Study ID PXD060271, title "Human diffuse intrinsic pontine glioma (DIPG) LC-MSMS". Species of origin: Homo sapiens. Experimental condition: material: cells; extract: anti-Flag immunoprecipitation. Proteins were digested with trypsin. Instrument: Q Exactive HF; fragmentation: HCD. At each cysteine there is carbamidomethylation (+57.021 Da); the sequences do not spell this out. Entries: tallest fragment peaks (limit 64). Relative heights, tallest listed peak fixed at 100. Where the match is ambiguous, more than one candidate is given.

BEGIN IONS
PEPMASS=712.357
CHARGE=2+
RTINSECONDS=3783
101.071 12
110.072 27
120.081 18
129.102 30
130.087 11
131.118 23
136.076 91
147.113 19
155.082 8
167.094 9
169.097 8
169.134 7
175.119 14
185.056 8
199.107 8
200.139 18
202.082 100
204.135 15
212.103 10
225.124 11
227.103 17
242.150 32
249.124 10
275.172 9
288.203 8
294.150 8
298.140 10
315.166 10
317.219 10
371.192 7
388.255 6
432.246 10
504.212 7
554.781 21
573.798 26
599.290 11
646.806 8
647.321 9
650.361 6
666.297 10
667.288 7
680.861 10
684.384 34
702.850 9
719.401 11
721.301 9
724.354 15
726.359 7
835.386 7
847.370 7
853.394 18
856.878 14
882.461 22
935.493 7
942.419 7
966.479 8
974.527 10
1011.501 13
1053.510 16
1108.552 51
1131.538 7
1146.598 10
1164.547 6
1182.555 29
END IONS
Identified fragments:
m/z 101.071: imm(Q)
m/z 129.102: y1-H2O
m/z 130.087: y1-NH3
m/z 136.076: imm(Y)
m/z 147.113: y1
m/z 204.135: y2
m/z 225.124: b2-NH3
m/z 242.150: b2
m/z 317.219: y3
m/z 371.192: b3
m/z 432.246: y4
m/z 646.806: y11-H2O++
m/z 724.354: y6
m/z 835.386: y7-H2O
m/z 853.394: y7
m/z 966.479: y8
m/z 1053.510: y9
m/z 1164.547: y10-H2O
m/z 1182.555: y10
Candidates:
- LQESIEYEDLGK (very high, 99%)
Modified residues: none
Elemental formula: C62H98N14O24
Explained intensity: 35%
Residues the ladder does not order: L1-Q2, Y7-E8